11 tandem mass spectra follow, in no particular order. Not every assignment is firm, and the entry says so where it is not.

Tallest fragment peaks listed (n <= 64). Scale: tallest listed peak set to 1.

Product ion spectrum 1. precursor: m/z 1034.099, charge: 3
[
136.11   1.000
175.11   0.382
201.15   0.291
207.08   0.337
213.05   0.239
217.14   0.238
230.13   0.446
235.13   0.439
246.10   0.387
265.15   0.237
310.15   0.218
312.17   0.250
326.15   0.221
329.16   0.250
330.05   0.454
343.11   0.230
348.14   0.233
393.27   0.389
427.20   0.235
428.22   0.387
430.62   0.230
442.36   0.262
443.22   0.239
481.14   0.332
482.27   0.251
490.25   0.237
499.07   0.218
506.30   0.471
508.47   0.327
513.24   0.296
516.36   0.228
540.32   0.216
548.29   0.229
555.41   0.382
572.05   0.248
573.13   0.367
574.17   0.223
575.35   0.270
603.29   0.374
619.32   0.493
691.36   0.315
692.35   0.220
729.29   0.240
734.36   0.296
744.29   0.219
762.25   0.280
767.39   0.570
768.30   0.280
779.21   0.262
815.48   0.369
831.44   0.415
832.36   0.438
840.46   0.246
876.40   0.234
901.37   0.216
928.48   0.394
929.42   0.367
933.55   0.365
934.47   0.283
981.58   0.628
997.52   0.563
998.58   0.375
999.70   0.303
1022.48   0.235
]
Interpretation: not identified

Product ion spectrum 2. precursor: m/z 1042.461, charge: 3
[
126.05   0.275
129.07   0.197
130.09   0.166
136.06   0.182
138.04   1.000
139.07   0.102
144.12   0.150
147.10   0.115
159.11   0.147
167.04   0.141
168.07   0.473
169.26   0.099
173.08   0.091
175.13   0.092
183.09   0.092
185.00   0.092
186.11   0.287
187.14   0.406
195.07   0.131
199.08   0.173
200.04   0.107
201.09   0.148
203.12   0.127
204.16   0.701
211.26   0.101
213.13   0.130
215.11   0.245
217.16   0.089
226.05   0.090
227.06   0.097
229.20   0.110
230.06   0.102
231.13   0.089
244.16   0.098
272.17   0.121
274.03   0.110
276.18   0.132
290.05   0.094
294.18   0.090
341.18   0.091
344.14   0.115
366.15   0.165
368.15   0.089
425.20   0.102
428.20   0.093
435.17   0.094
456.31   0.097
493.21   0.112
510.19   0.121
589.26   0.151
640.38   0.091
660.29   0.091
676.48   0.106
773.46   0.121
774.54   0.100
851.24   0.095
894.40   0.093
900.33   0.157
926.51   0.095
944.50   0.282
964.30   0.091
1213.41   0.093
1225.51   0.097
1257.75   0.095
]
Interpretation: not identified

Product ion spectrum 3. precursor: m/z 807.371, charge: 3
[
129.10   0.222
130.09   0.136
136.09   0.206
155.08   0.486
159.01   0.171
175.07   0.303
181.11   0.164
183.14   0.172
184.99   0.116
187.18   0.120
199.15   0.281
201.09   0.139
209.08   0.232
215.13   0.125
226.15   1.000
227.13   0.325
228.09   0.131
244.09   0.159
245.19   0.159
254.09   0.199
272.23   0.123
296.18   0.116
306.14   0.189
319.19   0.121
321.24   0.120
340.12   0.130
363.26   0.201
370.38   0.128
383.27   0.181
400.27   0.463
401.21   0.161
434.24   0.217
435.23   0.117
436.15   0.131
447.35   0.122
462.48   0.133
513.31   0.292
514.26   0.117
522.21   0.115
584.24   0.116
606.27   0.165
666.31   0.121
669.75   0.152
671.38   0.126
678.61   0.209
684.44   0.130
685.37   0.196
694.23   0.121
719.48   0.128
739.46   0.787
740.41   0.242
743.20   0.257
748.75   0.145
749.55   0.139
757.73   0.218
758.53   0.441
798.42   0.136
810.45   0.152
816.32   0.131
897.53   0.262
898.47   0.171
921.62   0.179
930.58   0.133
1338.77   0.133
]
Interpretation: no reliable match

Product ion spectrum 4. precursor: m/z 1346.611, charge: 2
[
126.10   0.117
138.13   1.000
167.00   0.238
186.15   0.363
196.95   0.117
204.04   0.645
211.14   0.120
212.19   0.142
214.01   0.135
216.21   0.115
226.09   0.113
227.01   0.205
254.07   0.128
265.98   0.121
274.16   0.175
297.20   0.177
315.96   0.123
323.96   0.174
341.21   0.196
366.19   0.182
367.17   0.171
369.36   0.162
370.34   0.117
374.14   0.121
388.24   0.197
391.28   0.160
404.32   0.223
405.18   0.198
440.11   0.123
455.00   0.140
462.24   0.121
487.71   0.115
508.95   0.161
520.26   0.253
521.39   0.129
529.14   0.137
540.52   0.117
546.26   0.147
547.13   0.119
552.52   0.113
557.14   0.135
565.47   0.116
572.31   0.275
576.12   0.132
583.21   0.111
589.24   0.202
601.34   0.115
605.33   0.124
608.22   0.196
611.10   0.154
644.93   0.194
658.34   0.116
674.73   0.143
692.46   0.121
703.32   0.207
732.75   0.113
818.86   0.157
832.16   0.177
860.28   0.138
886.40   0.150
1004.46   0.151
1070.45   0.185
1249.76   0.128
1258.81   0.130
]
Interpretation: no peptide assigned

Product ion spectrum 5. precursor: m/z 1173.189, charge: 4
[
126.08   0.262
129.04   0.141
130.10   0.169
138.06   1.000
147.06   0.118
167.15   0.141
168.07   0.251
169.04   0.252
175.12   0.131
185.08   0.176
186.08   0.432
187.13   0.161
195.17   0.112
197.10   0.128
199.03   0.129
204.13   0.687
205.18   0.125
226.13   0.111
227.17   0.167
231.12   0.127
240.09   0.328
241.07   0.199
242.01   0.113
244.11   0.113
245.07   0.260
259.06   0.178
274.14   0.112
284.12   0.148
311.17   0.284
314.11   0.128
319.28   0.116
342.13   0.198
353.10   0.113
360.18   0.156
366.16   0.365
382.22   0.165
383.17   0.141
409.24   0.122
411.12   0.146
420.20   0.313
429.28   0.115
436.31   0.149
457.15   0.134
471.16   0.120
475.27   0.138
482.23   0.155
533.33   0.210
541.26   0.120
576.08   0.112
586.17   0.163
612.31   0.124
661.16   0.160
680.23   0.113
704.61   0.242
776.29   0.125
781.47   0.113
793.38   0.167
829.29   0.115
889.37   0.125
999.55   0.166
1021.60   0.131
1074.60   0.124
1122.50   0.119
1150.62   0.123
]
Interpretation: no confident match

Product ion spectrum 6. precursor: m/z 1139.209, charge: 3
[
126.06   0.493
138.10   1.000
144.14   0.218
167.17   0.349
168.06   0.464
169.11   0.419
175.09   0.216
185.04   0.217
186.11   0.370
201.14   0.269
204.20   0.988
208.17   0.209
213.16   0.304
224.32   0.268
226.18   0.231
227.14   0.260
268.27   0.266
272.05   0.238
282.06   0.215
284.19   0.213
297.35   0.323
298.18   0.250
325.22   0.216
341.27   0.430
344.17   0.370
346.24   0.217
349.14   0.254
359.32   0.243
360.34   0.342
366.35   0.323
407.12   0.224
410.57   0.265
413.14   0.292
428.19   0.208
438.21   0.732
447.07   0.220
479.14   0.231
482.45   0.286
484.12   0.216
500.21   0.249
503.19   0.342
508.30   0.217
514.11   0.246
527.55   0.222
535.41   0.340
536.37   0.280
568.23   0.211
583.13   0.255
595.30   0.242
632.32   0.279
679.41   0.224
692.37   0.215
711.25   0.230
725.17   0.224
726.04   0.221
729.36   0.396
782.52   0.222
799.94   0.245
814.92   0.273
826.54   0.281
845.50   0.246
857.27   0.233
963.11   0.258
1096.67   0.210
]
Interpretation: none found

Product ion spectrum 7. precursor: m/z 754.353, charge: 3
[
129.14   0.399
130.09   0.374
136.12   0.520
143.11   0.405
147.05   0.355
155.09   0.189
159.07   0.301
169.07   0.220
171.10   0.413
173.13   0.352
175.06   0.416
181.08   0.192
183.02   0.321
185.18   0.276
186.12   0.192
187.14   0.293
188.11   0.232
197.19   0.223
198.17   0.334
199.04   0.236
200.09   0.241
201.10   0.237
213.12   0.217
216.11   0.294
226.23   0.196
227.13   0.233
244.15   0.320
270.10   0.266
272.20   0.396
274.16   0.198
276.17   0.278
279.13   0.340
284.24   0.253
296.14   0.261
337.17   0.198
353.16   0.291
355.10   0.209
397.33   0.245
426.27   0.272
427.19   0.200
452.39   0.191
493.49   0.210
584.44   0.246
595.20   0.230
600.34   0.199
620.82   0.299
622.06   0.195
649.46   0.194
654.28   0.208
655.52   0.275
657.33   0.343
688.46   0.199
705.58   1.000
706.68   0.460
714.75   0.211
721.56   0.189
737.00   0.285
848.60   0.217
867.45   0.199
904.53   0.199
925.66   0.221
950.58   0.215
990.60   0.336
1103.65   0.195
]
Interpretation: unassigned

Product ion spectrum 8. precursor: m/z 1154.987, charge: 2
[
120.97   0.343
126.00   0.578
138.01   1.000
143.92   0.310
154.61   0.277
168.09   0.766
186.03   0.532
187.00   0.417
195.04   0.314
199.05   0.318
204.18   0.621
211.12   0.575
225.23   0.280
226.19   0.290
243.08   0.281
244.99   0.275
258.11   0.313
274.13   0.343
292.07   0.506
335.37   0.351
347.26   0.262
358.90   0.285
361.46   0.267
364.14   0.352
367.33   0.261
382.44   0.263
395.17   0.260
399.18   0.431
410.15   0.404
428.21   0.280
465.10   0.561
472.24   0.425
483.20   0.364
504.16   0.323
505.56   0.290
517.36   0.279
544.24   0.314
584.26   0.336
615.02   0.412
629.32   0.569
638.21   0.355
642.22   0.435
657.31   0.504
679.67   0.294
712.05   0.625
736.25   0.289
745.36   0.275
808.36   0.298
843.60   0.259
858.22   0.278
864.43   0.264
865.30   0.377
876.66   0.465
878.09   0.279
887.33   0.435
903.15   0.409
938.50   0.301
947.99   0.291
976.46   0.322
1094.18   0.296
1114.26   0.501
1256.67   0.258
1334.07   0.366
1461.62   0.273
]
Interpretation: S(+79.97)EISTDPK(+42.01)LK(+42.01)SGM(+15.99)SPEQS(+79.97)K
Est. probability: 40%
Alternative assignments: S(+79.97)EISTDPKLK(+42.01)SGM(+15.99)SPEQS(+79.97)K(+42.01), probability 10%; S(+79.97)EISTDPK(+42.01)LKSGM(+15.99)SPEQS(+79.97)K(+42.01), probability 10%; S(+79.97)EISTDPKLK(+42.01)SGM(+15.99)S(+79.97)PEQSK(+42.01), probability 10%
Ion assignments under the best match: 410.15 b3, 657.31 y6-H3PO4, 858.22 y15-H3PO4(2+), 199.05 b2-H3PO4, 399.18 b4-H3PO4

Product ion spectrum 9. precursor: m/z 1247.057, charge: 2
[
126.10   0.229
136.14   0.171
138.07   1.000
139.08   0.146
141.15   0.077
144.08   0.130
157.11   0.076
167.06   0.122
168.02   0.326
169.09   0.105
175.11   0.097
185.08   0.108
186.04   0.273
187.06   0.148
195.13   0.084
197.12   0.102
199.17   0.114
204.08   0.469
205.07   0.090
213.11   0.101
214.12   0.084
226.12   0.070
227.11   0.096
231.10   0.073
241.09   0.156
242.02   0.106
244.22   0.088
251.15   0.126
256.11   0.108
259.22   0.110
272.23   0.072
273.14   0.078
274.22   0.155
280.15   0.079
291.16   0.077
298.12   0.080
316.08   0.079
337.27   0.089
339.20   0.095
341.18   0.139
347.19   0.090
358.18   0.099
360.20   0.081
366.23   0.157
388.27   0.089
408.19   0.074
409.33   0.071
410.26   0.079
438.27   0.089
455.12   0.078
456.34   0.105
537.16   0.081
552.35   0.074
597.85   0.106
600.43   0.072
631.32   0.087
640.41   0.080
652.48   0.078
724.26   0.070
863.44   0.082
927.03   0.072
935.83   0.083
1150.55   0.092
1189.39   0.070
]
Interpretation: unidentified

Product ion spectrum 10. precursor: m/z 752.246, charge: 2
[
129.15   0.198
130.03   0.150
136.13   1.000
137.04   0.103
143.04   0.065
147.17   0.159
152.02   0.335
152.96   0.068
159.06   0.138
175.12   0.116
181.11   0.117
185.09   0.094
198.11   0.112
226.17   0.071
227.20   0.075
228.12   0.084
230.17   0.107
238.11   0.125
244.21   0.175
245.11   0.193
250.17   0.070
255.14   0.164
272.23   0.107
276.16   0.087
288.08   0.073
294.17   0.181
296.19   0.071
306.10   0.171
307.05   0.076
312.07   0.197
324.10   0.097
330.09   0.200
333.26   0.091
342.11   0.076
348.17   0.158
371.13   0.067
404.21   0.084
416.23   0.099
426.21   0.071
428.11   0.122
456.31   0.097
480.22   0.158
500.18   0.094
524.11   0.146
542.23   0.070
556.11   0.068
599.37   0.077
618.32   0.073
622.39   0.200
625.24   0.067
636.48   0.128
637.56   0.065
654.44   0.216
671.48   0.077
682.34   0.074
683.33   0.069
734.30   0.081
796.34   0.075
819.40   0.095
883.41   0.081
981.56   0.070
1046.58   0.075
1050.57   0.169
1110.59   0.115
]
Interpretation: S(+79.97)QGS(+79.97)TSNSDWM(+15.99)K
Est. probability: 50%
Alternative assignments: S(+79.97)QGST(+79.97)SNSDWM(+15.99)K, probability 35%
Ion assignments under the best match: 147.17 y1, 294.17 y2, 480.22 y3, 682.34 y5, 796.34 y6, 883.41 y7, 296.19 b2, 129.15 y1-H2O, 276.16 y2-H2O, 1110.59 y10-H3PO4, 198.11 b2-H3PO4, 255.14 b3-H3PO4, 159.06 W immonium

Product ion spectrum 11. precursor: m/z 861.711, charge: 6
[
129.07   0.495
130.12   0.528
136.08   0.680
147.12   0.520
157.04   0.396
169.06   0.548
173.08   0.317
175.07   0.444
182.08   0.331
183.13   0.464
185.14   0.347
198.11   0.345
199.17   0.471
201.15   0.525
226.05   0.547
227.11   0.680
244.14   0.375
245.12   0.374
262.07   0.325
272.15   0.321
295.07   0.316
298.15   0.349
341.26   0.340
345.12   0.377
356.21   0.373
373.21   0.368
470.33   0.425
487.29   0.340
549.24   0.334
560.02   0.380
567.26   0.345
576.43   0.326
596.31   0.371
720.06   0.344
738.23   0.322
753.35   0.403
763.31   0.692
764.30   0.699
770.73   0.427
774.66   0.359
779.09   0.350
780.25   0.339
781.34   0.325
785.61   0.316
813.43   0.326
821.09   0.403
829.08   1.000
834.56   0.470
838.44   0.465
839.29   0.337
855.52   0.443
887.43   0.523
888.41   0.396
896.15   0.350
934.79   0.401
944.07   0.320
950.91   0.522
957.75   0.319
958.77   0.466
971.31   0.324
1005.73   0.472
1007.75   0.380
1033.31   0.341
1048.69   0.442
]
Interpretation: no peptide assigned

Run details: The material is from Mus musculus. Analysis was carried out on Orbitrap Fusion Lumos. Low-resolution MS/MS; allow 0.5 m/z on fragment masses.